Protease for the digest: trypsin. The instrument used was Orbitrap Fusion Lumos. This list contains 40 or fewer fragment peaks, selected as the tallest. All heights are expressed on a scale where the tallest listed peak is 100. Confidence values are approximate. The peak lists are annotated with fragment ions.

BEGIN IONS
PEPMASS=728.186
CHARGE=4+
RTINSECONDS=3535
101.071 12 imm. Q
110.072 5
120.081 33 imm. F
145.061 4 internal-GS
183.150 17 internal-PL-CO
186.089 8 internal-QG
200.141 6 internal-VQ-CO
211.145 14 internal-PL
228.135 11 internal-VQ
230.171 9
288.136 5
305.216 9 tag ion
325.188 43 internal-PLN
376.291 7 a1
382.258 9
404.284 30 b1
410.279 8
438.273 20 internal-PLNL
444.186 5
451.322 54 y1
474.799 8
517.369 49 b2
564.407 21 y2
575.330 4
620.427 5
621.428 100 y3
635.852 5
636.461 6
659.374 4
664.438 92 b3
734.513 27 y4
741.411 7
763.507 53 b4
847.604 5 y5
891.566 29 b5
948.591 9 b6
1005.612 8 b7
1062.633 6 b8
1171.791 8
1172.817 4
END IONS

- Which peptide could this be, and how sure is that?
  (+304.21)-VIFVQGGGSGQFSAVPLNLIGLK(+304.21) (0.99)

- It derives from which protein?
  Phosphoserine aminotransferase (Psat1, Q99K85), residues 72 to 94.

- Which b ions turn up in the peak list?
  b1, b2, b3, b4, b5, b6, b7 and b8.

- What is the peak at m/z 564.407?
  m/z 564.407 represents y2, namely the last 2 residues (LK), charge 1+.